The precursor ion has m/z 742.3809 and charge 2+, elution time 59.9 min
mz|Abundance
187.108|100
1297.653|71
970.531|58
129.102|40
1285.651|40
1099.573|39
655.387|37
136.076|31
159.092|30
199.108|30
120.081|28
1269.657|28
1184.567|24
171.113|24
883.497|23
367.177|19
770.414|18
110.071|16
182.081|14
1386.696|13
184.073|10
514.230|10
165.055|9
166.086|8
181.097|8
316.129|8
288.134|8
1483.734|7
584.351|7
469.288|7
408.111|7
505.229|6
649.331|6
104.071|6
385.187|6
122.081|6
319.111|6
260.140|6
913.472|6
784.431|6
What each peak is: 187.108 is y2 | 584.351 is y5 | 655.387 is y6 | 770.414 is y7 | 883.497 is y8 | 970.531 is y9 | 1099.573 is y10 | 1285.651 is y11 | 1386.696 is y12 | 199.108 is b2 | 385.187 is b3 | 514.230 is b4 | 1184.567 is b10 | 1297.653 is b11 | 649.331 is b11++ | 181.097 is b2-H2O | 367.177 is b3-H2O | 171.113 is a2 | 1269.657 is a11 | 260.140 is internal TW-CO | 288.134 is internal TW | 316.129 is internal WE | 469.288 is internal ARQL | 159.092 is Imm-W
Likeliest peptide: PTWESLDARQLPA
ID confidence: 0.99
Modified residues: none | Calculated monoisotopic mass: 1482.7467 Da | Source protein: Plasma alpha-L-fucosidase (FUCA2, Q9BTY2) | Residues: 36-48 | Protein's organism: Homo sapiens | Stretches of unproven order: R9-Q10, P12-A13

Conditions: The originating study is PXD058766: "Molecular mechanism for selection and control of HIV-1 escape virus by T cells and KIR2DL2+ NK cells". Organisms in this study: Homo sapiens and Human immunodeficiency virus 1. Sample conditions: strain: CD4.221-C*12:02; material: B lymphoblastoid cells; treatment: HIV-1 NL4-3 PolV472A infection; genotype: virus Pol V472A mutant; time: 3 days post infection; extract: HLA class I peptides (W6/32 immunoprecipitation); fraction: odd fraction pool. Which protease was used? None; the peptides were measured undigested. The mass spectrometer was Q Exactive HF.